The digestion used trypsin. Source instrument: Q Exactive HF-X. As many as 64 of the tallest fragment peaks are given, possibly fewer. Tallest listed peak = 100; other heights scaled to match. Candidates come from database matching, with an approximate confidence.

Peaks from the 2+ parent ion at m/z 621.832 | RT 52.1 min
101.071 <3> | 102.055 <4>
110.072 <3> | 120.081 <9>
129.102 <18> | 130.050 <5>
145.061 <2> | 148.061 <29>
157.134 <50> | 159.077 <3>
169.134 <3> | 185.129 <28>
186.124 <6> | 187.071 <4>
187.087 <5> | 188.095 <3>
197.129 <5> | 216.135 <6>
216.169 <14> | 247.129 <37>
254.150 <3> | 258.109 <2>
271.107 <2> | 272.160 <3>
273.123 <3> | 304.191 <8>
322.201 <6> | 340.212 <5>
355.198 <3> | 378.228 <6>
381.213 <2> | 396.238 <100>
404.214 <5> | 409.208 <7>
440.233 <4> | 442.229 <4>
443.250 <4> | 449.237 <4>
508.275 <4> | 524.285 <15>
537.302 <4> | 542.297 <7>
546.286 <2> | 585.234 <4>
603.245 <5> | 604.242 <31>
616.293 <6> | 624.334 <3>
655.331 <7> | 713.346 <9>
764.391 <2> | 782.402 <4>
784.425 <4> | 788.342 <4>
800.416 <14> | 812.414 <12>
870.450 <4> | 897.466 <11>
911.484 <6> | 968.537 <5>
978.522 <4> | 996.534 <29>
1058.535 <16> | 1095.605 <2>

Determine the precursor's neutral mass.
Neutral mass: 1241.649 Da; formula: (m/z − 1.00728) × 2.

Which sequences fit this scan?
ALSTSKPDPVVE
How sure: 99%
Also possible: nothing close

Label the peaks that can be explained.
m/z 102.055: imm E
m/z 130.050: y1-H2O
m/z 148.061: y1
m/z 157.134: a2
m/z 169.134: internal PV-CO
m/z 185.129: b2
m/z 197.129: internal PV
m/z 216.135: internal SK
m/z 247.129: y2
m/z 254.150: b3-H2O
m/z 272.160: b3
m/z 355.198: b4-H2O
m/z 404.214: internal STSK
m/z 409.208: internal PDPV
m/z 440.233: b9-H2O++
m/z 442.229: b5-H2O
m/z 443.250: y4
m/z 449.237: b9++
m/z 508.275: internal PDPVV
m/z 655.331: y6
m/z 782.402: b8-H2O
m/z 800.416: b8
m/z 870.450: y8
m/z 897.466: b9
m/z 968.537: a10
m/z 978.522: b10-H2O
m/z 996.534: b10
m/z 1058.535: y10
m/z 1095.605: b11

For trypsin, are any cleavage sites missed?
Missed cleavages: none.

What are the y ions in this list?
y1, y2, y4, y6, y8 and y10.

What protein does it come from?
Small ribosomal subunit protein uS5x (RPS2C, P49688), residues 271 to 282 (not unique: other genes encoding it, 2).